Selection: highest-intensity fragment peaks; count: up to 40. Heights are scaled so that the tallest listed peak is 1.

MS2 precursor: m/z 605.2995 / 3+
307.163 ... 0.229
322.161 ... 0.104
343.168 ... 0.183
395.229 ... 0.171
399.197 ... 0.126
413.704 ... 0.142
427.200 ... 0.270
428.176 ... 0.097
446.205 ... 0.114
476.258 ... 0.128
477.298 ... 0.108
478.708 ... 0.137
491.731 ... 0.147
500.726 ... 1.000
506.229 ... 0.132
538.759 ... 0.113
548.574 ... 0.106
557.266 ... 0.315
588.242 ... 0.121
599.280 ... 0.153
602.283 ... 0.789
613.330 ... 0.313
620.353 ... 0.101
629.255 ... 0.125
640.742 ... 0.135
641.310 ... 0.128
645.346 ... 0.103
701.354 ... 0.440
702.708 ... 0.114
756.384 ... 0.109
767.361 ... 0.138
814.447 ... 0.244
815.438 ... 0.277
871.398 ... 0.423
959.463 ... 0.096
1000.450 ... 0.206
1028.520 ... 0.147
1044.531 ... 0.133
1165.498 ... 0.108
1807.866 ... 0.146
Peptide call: REAFHETELVPGEGSR, fairly confident
Chemical formula: C77H120N24O27
Mass error: +0.7 ppm
Bonds covered: 6 of 15
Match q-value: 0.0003
Protein: Uncharacterized protein YodC (yodC, P64518)
Organism: Escherichia coli
Order not shown by the fragments: R1-H5, P11-R16
Fragment ions: 500.726 is b8 2+, 602.283 is y6, 701.354 is y7, 871.398 is b7, 557.266 is b9 2+, 427.200 is b7-H2O 2+, 814.447 is y8, 1000.450 is b8, 1044.531 is y10, 641.310 is b5, 428.176 is internal PGEGS

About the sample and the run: Species: Escherichia coli. The sample: run type: fraction series; extract: tryptic digest, SCX StageTip fractionation; fraction: SCX fraction 1. The digest was prepared with trypsin. Data were collected on timsTOF Pro.